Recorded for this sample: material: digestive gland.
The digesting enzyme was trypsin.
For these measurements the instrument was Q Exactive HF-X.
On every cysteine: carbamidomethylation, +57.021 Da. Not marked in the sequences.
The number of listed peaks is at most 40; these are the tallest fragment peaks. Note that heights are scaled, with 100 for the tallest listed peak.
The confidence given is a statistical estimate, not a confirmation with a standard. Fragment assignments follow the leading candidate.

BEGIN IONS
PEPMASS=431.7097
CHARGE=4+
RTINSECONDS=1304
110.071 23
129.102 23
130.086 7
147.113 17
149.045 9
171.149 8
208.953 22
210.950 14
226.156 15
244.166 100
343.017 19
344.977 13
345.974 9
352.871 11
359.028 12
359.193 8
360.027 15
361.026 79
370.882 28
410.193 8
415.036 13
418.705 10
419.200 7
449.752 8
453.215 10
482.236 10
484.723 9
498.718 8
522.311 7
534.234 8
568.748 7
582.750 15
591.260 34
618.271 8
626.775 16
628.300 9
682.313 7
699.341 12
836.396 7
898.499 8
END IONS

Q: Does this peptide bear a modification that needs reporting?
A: No reportable modification.

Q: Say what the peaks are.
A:
* 110.071 = immonium H
* 129.102 = y1-H2O
* 130.086 = y1-NH3
* 147.113 = y1
* 226.156 = y2-H2O
* 244.166 = y2
* 359.193 = y3
* 410.193 = b7-NH3^2
* 418.705 = b7^2
* 482.236 = b4-NH3
* 498.718 = b8^2
* 534.234 = b9^2
* 582.750 = b10-NH3^2
* 591.260 = b10^2
* 618.271 = b11-NH3^2
* 626.775 = b11^2
* 628.300 = b5
* 682.313 = b6-NH3
* 699.341 = b6
* 836.396 = b7

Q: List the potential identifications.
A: QRVDEAHCANAIDPK
Estimated confidence: confident, 99%

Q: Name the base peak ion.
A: The peak at m/z 244.166 is y2: the last 2 residues (PK), charge 1+.

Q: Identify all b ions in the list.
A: b5, b6, b7, b8, b9, b10 and b11.

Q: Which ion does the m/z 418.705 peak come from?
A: The m/z 418.705 peak is b7^2, meaning the first 7 residues (QRVDEAH), charge 2+.

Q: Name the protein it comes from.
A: Methyltransferase domain-containing protein (DPMN_097580, A0A9D4LBD6, Dreissena polymorpha), residues 303 to 317.